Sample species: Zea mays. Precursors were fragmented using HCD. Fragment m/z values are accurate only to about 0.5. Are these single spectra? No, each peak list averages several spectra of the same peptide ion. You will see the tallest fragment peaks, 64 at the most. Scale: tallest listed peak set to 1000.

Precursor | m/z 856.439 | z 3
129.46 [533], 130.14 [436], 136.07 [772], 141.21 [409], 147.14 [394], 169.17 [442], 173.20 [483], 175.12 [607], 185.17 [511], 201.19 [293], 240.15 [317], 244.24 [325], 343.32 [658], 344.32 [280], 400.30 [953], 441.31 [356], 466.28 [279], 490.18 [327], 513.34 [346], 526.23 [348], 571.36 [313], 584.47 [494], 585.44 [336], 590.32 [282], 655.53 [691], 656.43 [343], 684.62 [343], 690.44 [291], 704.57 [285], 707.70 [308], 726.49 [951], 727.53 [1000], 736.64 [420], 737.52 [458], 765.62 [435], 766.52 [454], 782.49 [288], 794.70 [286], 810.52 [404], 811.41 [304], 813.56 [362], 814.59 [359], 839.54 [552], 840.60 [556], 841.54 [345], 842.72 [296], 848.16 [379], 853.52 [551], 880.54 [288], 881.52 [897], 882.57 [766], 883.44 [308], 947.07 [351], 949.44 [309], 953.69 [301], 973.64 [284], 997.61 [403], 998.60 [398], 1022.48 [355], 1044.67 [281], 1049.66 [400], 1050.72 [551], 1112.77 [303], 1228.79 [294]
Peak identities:
400.30: y4
726.49: y8
881.52: b9
136.07: immonium Y
655.53: y7
343.32: y3 or b3
175.12: y1
839.54: y9
584.47: y6
169.17: b2-H2O
810.52: b8
997.61: y11
1049.66: b11
441.31: b9^2
513.34: y5
656.43: y7 13C
571.36: b5
1112.77: y12
782.49: a8
794.70: y25^3
Proposed peptide: SVRPMPAAAPAYGADDGTLAAALGPAR (prob. 0.99)
Intensity explained: 38%
Cleavages seen: 14 of 26
Residues whose order the peaks leave open: S1-V2, R3-M5, P6-A8, P10-A11, Y12-D15, G17-T18, G24-A26